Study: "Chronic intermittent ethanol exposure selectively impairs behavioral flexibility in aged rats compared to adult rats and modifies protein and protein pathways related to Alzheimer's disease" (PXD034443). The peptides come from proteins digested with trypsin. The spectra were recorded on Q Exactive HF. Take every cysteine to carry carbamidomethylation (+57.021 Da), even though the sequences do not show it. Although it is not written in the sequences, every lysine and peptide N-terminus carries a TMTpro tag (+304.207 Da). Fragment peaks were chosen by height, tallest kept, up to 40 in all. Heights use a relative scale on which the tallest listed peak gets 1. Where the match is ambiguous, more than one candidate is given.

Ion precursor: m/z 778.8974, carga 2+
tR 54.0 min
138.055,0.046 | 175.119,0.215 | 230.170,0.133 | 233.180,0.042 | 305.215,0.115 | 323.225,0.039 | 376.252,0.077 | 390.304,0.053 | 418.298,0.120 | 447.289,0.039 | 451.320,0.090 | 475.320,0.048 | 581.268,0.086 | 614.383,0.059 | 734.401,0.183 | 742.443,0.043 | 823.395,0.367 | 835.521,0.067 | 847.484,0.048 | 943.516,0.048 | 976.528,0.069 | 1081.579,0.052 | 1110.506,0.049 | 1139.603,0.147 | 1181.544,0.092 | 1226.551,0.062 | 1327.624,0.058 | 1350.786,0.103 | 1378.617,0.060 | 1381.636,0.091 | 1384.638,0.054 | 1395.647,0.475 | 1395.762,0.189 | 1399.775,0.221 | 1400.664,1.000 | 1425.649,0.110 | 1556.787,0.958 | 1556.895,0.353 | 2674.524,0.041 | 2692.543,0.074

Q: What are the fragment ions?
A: y1 +R 175.119, y4 +QYD 581.268, y6 +LE 823.395, y9 +TAD 1110.506, y10 +A 1181.544, b1 +A 376.252, b2 +A 447.289, b5 +TAD 734.401, b6 +L 847.484, b7 +E 976.528, parent 1556.787, cleaved tag 305.215

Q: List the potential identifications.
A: AATADLEQYDR
Estimated confidence: very high

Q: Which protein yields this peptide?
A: Nucleobindin-2 (Nucb2, Q9JI85), residues 161 to 171.